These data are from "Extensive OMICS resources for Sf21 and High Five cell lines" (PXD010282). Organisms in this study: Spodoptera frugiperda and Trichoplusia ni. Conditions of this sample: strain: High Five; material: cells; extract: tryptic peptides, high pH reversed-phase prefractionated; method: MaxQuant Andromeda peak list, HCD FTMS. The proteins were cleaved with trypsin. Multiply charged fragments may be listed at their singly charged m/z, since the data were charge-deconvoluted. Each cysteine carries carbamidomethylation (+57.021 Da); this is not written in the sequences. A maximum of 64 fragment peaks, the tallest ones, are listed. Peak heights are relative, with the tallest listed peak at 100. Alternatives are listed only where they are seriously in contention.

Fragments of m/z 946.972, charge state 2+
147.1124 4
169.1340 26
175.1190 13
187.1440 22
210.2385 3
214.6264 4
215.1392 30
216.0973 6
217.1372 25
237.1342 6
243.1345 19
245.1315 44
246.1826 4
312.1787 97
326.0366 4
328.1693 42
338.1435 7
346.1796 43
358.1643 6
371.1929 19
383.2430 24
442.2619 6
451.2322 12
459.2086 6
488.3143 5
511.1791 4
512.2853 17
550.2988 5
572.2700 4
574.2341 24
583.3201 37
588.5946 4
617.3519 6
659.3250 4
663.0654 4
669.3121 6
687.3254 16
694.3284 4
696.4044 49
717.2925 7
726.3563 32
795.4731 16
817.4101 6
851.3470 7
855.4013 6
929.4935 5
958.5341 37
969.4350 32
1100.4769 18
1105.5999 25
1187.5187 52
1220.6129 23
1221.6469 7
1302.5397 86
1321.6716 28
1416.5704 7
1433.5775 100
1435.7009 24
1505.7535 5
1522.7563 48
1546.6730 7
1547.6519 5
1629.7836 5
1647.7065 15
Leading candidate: LEQSNTDFYVLAEHVK
Confidence: very high, 99%
Modified residues: none
Chemical formula: C85H129N21O28
Calculated monoisotopic mass: 1891.9316 Da
Backbone bonds with an ion: 14 of 15
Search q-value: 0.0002
Neutral mass: 1891.929 Da
Peak annotations: 696.40 [y6]; 1522.76 [y13]; 958.53 [y8]; 583.32 [y5]; 215.14 [a2]; 1321.67 [y11]; 1105.60 [y9]; 383.24 [y3]; 1435.70 [y12]; 1220.61 [y10]; 371.19 [b3]; 243.13 [b2]; 512.29 [y4]; 795.47 [y7]; 451.23 [LAEH internal]; 338.14 [AEH internal]; 817.41 [y14-17^2+]; 1505.75 [y13-17]; 1629.78 [b14-18]; 246.18 [y2]; 147.11 [y1]; 572.27 [b5]